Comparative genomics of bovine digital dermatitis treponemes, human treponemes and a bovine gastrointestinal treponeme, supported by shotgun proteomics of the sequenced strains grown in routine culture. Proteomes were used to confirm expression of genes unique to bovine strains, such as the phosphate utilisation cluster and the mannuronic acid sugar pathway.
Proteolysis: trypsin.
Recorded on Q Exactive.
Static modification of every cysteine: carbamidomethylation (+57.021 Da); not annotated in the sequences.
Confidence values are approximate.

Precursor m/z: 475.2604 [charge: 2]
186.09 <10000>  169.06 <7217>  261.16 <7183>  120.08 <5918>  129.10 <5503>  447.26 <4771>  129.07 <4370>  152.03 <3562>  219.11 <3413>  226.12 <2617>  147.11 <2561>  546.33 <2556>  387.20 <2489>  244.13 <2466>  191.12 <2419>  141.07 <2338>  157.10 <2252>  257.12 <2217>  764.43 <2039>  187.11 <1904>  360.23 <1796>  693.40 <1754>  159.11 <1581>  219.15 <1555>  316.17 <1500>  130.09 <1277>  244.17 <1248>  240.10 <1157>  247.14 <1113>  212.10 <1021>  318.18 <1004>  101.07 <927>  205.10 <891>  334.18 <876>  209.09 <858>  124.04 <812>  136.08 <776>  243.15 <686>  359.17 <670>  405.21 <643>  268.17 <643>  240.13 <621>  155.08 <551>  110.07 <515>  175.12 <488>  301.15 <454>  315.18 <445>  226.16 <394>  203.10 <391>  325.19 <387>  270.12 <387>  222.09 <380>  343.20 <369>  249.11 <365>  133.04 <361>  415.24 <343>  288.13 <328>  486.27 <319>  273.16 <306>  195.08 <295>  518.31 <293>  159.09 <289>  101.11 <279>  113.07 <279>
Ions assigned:
147.11	y1 +K
261.16	y2 +N
360.23	y3 +V
447.26	y4 +S
546.33	y5 +V
693.40	y6 +F
764.43	y7 +A
186.09	b2 +GQ
257.12	b3 +A
129.10	y1-H2O
130.09	y1-NH3
243.15	y2-H2O
244.13	y2-NH3
343.20	y3-NH3
169.06	b2-NH3
240.10	b3-NH3
159.11	internal VS-CO
187.11	internal VS
191.12	internal AF-CO
219.11	internal AF
219.15	internal FV-CO
247.14	internal FV
301.15	internal SVN
316.17	internal FVS-H2O
318.18	internal AFV
334.18	internal FVS
405.21	internal AFVS
101.07	Q immonium
101.11	K immonium
120.08	F immonium
Putative IDs: {"GQAFVSVNK": 0.99}
Modified residues: none | Mass error: +3.5 ppm | Observed mass: 948.506 Da | Residues the ladder does not order: G1-Q2